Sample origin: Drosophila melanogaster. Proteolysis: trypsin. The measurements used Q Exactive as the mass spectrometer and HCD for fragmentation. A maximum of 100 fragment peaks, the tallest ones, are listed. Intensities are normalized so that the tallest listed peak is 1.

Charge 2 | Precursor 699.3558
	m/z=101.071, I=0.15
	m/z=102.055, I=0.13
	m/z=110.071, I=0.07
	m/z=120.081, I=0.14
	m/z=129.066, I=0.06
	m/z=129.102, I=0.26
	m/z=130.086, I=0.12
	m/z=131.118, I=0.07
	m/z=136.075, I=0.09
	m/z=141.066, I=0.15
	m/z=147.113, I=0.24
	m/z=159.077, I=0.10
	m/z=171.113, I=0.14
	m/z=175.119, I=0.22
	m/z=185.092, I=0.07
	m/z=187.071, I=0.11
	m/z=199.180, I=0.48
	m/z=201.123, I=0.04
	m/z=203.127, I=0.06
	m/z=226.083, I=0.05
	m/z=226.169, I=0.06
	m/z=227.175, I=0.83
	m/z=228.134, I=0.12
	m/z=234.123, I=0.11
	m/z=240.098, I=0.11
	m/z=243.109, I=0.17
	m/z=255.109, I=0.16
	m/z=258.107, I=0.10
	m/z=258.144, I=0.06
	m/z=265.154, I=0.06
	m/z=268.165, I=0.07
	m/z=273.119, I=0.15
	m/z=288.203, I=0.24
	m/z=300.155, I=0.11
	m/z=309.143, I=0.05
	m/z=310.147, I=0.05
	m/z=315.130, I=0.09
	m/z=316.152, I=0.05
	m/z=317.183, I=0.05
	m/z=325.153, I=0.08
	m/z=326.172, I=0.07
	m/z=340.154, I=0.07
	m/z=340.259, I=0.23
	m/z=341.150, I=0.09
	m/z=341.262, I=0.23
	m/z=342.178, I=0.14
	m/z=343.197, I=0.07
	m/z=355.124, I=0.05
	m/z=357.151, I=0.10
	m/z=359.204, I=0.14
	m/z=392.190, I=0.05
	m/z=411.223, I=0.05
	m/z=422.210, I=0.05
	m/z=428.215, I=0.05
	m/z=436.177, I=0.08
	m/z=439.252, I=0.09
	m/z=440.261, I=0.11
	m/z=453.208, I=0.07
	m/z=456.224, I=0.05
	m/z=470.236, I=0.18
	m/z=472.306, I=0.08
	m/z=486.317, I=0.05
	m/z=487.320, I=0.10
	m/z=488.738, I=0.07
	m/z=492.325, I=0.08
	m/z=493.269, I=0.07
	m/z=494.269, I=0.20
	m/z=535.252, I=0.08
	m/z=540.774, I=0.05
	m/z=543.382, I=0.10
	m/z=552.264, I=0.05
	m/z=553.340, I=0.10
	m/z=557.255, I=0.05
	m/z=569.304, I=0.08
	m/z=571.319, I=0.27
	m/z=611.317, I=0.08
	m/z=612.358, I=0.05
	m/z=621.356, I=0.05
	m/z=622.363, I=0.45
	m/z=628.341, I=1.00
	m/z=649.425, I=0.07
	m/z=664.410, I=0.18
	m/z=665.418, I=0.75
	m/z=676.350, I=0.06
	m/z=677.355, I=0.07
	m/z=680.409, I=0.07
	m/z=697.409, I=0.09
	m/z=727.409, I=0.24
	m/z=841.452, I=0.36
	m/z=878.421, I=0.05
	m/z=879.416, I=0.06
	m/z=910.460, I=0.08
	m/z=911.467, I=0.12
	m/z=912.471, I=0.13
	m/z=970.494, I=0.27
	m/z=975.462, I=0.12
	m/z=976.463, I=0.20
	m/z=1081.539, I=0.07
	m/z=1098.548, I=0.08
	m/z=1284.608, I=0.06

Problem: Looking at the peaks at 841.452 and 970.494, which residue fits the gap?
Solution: gap=129.042; residue=glutamate (E); residue mass=129.043

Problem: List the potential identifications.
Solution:
  LGEQENVGPGEIR [0.99]

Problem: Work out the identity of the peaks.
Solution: 101.071 = imm. Q, 102.055 = imm. E, 171.113 = b2, 175.119 = y1, 288.203 = y2, 300.155 = b3, 315.130 = internal-GEQ, 428.215 = b4, 540.774 = y10-H2O++, 557.255 = b5, 571.319 = y5, 611.317 = y6-NH3, 628.341 = y6, 727.409 = y7, 841.452 = y8, 970.494 = y9, 1098.548 = y10, 1284.608 = y12

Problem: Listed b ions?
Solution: b2, b3, b4 and b5.